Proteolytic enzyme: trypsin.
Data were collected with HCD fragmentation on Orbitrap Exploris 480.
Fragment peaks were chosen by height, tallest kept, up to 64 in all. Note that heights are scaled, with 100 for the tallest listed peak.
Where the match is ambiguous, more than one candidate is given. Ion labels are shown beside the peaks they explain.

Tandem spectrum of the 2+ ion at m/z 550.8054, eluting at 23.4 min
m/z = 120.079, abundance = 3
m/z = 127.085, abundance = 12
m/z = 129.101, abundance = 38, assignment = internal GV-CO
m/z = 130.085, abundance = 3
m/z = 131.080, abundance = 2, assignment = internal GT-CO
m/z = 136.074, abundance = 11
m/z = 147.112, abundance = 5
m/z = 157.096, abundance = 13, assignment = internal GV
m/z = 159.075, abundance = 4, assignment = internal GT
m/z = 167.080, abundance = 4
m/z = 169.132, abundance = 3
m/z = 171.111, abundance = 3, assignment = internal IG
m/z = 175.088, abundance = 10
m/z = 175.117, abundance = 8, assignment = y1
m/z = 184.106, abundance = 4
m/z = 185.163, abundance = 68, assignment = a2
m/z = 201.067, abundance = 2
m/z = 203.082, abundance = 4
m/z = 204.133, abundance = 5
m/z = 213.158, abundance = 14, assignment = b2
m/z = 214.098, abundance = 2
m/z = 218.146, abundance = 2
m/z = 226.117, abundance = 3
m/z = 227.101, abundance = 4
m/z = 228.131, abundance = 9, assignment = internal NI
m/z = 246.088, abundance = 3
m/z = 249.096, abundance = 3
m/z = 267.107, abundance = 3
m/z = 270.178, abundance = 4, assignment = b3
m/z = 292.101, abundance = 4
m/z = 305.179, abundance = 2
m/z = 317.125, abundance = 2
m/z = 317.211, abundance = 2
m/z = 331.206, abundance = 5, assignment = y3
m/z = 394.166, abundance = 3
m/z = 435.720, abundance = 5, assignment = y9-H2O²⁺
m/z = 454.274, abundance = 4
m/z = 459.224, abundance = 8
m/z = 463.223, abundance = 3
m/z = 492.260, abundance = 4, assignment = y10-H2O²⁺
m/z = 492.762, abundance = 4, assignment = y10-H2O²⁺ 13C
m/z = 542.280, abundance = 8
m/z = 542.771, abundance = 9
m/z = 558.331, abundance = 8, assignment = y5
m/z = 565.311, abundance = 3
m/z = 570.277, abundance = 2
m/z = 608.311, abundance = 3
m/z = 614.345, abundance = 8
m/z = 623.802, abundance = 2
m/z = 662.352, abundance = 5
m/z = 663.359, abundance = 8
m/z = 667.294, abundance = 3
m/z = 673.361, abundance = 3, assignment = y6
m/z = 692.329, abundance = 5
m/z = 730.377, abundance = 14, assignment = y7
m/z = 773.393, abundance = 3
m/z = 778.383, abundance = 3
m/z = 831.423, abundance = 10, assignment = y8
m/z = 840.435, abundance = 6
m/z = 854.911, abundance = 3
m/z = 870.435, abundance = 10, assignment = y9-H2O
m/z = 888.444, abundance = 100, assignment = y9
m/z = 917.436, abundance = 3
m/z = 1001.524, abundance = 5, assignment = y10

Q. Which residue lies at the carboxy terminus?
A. Arginine (R).

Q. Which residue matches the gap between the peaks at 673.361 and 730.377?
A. Peak-to-peak difference 57.016; matches glycine (G), residue mass 57.021.

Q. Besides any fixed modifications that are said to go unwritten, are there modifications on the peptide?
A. None to report.

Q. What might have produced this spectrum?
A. VIGTGDNIGVR (firm, 99%)

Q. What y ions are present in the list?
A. y1, y3, y5, y6, y7, y8, y9 and y10.